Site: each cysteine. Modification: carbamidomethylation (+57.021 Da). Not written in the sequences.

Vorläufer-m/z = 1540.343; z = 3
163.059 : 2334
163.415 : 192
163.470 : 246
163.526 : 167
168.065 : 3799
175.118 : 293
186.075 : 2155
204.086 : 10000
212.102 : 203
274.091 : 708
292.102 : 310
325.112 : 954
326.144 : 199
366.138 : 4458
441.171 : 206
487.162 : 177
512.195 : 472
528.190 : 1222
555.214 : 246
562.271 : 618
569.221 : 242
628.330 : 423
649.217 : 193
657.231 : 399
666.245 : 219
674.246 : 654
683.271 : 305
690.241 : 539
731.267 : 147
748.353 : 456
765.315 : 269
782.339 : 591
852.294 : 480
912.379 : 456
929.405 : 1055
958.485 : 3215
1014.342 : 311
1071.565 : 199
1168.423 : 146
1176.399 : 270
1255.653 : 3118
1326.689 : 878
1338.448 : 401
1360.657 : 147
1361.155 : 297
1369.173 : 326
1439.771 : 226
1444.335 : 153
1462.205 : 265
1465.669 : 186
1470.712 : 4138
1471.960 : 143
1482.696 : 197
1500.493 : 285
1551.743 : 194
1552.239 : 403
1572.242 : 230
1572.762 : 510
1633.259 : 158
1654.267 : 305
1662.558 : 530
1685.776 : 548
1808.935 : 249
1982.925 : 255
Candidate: NPNNDQVFPNGTLAPSIPIWGGSWR carrying about 1882 Da of N-glycan of unsettled composition (0.90)
Observed mass: 4618.007 Da
Explained peaks: 175.118 = y1; 562.271 = y5; 748.353 = y6; 958.485 = y8; 1071.565 = y9; 1255.653 = y11; 628.330 = y11++; 1326.689 = y12; 1439.771 = y13; 1808.935 = y17; 212.102 = b2; 326.144 = b3; 555.214 = b5; 683.271 = b6; 782.339 = b7; 929.405 = b8; 1482.696 = b14; 666.245 = b6-NH3; 765.315 = b7-NH3; 912.379 = b8-NH3; 1465.669 = b14-NH3; 168.065 = oxonium HexNAc-2H2O; 186.075 = oxonium HexNAc-H2O; 204.086 = oxonium HexNAc; 274.091 = oxonium NeuAc-H2O; 292.102 = oxonium NeuAc; 366.138 = oxonium HexHexNAc; 512.195 = oxonium HexHexNAcFuc; 528.190 = oxonium Hex2HexNAc; 657.231 = oxonium HexHexNAcNeuAc; 1369.173 = Y0++; 1470.712 = Y1++; 1572.242 = Y2++; 441.171 = int(PNND)

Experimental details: The protease used was trypsin. Precursor fragmentation: HCD.